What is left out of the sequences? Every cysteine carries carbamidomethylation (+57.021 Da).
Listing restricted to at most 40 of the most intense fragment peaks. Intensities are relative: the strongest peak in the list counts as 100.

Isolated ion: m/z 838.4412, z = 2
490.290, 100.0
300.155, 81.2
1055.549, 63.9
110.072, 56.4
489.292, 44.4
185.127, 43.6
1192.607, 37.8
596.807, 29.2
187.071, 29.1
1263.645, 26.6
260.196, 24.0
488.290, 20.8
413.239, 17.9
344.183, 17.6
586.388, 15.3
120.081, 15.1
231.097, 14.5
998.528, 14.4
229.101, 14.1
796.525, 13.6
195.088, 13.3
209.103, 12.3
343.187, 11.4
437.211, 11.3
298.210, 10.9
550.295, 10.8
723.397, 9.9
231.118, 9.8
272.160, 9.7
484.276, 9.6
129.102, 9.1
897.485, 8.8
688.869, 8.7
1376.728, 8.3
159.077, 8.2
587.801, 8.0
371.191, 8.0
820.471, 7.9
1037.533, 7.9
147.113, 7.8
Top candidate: DALLAHGTSFLLHDR(+10) (99%)
PTMs: a heavy SILAC label on R15
Molecular formula: C68[13C]6H116N18[15N]4O22
Backbone bonds with an ion: 11 of 14
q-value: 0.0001
Organism: Homo sapiens
Precursor neutral mass: 1674.868 Da
Residues whose order the peaks leave open: D1-A2, S9-L11
Fragment assignments: 185.127 is y1 | 437.211 is y3 | 550.295 is y4 | 897.485 is y7 | 998.528 is y8 | 1055.549 is y9 | 1192.607 is y10 | 596.807 is y10 2+ | 1263.645 is y11 | 187.071 is b2 | 300.155 is b3 | 413.239 is b4 | 484.276 is b5 | 1376.728 is b13 | 688.869 is b13 2+ | 1037.533 is y9-H2O | 587.801 is y10-H2O 2+ | 159.077 is a2 | 272.160 is a3 | 195.088 is int HG | 209.103 is int AH | 298.210 is int ALL | 110.072 is immonium H | 120.081 is immonium F

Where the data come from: organism=Homo sapiens. Sample conditions: strain: HEK293T; material: nuclear extract pull-down; extract: mononucleosome pull-down, in-gel digest; bait: H2AK119ub1 mononucleosome and unmodified H2A mononucleosome mixed. Cleavage enzyme: trypsin. Instrument used: Q Exactive. Fragmentation used: HCD.